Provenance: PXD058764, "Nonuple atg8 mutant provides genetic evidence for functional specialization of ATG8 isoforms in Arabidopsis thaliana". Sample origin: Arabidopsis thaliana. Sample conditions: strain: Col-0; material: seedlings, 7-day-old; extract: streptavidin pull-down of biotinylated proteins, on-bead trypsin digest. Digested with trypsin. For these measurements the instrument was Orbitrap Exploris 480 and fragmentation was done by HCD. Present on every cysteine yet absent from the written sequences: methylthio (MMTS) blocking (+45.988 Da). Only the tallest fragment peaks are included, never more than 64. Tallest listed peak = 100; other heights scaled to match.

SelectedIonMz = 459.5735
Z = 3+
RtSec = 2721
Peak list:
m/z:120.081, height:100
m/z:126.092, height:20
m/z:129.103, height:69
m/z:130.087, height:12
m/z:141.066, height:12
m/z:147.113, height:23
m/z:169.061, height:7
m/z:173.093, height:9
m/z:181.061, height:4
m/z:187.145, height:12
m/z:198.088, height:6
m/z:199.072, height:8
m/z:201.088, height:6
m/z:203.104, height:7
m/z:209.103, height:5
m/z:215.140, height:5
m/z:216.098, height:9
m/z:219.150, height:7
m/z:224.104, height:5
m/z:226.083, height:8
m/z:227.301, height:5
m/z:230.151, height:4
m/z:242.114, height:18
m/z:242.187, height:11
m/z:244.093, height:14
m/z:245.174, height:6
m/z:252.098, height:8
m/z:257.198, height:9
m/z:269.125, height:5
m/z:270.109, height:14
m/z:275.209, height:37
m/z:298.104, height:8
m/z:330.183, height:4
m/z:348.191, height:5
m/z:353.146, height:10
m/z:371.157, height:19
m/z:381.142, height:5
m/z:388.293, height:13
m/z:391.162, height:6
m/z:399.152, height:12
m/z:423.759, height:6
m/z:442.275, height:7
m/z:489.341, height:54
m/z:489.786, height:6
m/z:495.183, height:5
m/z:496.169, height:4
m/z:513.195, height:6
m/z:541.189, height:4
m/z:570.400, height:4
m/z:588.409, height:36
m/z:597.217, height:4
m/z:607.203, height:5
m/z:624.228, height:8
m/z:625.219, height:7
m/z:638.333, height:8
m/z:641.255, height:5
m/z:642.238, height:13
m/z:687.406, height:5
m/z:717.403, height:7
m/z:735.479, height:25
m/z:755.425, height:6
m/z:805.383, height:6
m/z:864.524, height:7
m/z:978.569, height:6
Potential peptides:
1. TN[Ammonia-loss]AENEFVTIKK (prob. 65%)
Assignments:
120.08  imm F
129.10  y1-H2O
489.34  y4
275.21  y2
588.41  y5
735.48  y6
147.11  y1
371.16  a4
242.11  a3
244.09  internal EN
270.11  b3
388.29  y3
642.24  b6
399.15  b4
130.09  y1-NH3
141.07  internal N[Ammonia-loss]A-CO
187.15  internal TI-CO
242.19  internal IK
216.10  internal EN-CO
257.20  y2-H2O
173.09  internal AE-CO
298.10  internal N[Ammonia-loss]AE
199.07  b2
624.23  b6-H2O
252.10  b3-H2O
638.33  y11++
226.08  internal EN-H2O
169.06  internal N[Ammonia-loss]A
864.52  y7
391.16  internal NEF
201.09  internal AE
423.76  y7-H2O++
978.57  y8
513.20  b5
489.79  y8++
245.17  y4++
215.14  internal TI
348.19  internal FVT
381.14  b4-H2O
495.18  b5-H2O
330.18  internal FVT-H2O
570.40  y5-H2O
181.06  b2-H2O
496.17  b5-NH3